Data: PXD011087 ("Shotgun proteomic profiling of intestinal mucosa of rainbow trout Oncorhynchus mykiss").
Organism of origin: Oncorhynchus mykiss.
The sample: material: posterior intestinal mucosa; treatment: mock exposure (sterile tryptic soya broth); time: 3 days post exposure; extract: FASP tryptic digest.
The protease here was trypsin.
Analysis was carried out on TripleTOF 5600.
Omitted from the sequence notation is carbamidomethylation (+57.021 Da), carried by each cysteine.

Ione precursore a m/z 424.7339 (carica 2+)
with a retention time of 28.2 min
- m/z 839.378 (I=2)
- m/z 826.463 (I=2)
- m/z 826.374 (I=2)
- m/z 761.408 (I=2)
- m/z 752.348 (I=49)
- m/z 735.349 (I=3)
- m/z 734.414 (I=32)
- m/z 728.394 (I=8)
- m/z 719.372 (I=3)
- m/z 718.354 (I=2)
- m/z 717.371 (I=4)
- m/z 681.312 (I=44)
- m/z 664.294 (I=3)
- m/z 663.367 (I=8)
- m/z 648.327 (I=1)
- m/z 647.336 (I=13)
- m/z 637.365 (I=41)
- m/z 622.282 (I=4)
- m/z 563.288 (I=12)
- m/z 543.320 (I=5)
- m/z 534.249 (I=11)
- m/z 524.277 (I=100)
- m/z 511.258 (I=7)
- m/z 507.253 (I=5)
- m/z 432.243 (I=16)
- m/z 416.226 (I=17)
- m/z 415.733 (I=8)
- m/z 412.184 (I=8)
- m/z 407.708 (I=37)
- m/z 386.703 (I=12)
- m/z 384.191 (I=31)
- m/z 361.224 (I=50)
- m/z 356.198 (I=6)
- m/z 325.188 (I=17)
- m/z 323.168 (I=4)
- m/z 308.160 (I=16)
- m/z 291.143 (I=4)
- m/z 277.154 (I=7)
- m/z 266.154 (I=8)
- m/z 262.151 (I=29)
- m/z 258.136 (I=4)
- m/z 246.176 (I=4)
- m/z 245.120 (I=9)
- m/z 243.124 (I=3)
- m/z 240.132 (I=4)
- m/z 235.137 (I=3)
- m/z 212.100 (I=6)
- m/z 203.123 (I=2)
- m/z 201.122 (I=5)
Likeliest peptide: NPIYVSR, 99%
Molecular formula: C38H61N11O11
Theoretical neutral mass: 847.4552 Da
Bonds covered: 5 of 6
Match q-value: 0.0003
Measured neutral mass: 847.453 Da
Order not shown by the fragments: S6-R7
Fragment ions: b2 at 212.100; y2-NH3 at 245.120; y2 at 262.151; IY internal at 277.154; b3-NH3 at 308.160; b3 at 325.188; y3 at 361.224; precursor-H2O(2+) at 415.733; precursor-NH3(2+) at 416.226; y4-NH3 at 507.253; y4 at 524.277; y5 at 637.365; y6 at 734.414